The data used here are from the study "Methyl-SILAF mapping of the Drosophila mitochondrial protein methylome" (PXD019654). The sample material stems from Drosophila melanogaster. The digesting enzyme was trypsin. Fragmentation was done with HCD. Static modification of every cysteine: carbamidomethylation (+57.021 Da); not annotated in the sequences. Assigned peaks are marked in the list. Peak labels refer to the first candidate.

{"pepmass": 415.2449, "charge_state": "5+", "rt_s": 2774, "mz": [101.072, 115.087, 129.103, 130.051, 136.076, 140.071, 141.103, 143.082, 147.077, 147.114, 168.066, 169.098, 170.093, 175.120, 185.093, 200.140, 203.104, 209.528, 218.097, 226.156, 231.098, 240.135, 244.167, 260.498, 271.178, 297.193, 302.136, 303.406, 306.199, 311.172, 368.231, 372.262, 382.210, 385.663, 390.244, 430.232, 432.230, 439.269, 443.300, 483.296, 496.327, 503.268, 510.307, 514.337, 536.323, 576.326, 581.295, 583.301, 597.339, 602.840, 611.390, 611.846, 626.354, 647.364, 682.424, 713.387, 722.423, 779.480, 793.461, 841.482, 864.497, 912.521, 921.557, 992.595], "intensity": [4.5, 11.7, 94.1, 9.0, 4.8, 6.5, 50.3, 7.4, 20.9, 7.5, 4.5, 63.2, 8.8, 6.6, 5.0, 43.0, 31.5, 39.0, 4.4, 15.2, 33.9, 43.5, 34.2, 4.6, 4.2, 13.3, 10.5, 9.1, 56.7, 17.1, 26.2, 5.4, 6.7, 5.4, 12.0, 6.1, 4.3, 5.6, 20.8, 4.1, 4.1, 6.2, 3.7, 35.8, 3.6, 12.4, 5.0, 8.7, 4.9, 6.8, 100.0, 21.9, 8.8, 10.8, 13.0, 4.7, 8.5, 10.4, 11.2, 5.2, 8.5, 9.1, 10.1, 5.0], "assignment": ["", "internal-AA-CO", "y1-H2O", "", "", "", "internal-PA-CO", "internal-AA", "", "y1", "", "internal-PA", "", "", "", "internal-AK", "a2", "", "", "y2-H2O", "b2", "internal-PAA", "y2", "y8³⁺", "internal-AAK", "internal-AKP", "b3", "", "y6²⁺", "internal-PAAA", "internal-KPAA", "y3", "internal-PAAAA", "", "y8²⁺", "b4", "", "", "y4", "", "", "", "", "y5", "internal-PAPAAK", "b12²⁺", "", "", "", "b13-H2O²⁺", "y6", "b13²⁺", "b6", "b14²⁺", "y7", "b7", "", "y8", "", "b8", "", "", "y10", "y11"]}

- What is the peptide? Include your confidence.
  1. TEAKPVSKPAAAAAPAPAAKPK | 99%

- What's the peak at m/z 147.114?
  The ion at m/z 147.114 is y1, corresponding to the last residue (K), charge 1+.

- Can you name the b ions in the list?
  b2, b3, b4, b6, b7, b8, b12, b13 and b14.

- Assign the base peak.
  Ion y6 is the peak at m/z 611.390: the last 6 residues (PAAKPK), charge 1+.